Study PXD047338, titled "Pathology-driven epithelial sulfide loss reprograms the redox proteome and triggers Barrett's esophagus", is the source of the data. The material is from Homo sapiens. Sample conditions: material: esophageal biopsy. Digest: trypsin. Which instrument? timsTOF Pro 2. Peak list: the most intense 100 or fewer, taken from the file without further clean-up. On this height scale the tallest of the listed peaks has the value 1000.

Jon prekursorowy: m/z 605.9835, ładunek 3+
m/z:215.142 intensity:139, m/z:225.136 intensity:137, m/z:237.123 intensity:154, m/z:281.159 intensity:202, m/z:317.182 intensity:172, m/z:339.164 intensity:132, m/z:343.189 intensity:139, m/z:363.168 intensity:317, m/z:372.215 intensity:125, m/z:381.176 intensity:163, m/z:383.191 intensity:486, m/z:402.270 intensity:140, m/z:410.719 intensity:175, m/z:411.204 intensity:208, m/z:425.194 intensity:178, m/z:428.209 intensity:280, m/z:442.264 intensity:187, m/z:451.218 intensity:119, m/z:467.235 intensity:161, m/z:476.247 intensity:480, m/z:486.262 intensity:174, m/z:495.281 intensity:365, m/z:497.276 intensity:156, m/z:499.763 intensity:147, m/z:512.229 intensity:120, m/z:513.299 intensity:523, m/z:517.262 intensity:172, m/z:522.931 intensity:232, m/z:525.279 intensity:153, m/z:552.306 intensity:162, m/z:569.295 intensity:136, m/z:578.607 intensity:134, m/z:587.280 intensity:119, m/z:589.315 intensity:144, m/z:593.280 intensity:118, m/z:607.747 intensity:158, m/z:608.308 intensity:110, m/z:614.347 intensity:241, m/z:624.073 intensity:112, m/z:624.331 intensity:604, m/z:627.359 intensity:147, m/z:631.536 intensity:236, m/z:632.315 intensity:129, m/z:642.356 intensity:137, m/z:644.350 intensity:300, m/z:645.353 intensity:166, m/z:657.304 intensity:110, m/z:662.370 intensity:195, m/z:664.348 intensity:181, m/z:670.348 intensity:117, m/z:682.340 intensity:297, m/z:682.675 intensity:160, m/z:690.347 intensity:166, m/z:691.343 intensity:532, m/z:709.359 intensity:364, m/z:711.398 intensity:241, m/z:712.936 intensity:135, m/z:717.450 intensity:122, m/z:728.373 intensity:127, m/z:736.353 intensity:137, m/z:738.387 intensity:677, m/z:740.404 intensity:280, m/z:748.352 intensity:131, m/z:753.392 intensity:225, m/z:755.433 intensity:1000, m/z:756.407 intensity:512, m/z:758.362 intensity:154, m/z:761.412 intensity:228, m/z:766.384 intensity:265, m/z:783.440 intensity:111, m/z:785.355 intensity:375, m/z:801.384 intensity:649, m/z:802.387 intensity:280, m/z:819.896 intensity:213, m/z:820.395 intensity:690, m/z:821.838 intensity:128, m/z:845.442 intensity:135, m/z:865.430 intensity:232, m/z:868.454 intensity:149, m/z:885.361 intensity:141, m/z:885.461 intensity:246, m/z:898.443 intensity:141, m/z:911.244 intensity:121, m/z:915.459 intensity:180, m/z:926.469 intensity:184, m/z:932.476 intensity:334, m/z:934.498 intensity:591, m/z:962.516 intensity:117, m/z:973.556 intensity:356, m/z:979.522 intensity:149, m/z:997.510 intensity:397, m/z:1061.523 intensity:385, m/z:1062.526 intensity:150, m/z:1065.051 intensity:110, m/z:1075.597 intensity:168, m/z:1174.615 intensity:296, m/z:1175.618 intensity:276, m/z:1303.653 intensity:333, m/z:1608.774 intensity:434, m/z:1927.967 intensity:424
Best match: not identified
Precursor neutral mass: 1814.929 Da